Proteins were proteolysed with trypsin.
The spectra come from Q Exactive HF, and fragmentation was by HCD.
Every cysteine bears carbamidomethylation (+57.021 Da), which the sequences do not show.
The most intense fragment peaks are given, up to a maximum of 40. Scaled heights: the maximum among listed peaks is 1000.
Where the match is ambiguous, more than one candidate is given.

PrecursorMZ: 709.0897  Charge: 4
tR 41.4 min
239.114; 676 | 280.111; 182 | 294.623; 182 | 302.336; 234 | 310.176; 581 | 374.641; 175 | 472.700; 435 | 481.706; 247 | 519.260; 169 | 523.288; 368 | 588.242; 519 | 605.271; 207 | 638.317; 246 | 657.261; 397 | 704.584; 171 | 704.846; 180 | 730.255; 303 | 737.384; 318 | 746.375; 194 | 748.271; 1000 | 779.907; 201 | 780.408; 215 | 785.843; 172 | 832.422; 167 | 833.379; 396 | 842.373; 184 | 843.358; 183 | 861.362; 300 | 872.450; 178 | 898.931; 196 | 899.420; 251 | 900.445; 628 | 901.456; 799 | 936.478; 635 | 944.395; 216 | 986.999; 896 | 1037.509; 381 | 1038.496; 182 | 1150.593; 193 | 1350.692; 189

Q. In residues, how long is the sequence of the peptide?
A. 25 residues.

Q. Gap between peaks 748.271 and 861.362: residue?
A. For a gap of 113.091, the match is leucine or isoleucine (L/I), with residue mass 113.084.

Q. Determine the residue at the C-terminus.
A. Lysine, K.

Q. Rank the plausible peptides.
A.
- HTSFDCITAGGQHASILHYVDNVYK (secure)

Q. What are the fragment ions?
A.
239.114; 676 b2 | 280.111; 182 unassigned | 294.623; 182 b5(2+) | 302.336; 234 unassigned | 310.176; 581 y2 | 374.641; 175 b6(2+) | 472.700; 435 b8-H2O(2+) | 481.706; 247 b8(2+) | 519.260; 169 y8(2+) | 523.288; 368 y4 | 588.242; 519 b5 | 605.271; 207 unassigned | 638.317; 246 y5 | 657.261; 397 unassigned | 704.584; 171 precursor-H2O(4+) | 704.846; 180 precursor-NH3(4+) | 730.255; 303 b6-H2O | 737.384; 318 y6 | 746.375; 194 unassigned | 748.271; 1000 b6 | 779.907; 201 y13(2+) | 780.408; 215 y13(2+) 13C | 785.843; 172 b15(2+) | 832.422; 167 unassigned | 833.379; 396 b16-H2O(2+) | 842.373; 184 b16(2+) | 843.358; 183 b7-H2O | 861.362; 300 b7 | 872.450; 178 y15(2+) | 898.931; 196 b17(2+) | 899.420; 251 y24(3+) | 900.445; 628 y7 | 901.456; 799 unassigned | 936.478; 635 y17(2+) | 944.395; 216 b8-H2O | 986.999; 896 y18(2+) | 1037.509; 381 y8 | 1038.496; 182 unassigned | 1150.593; 193 y9 | 1350.692; 189 y11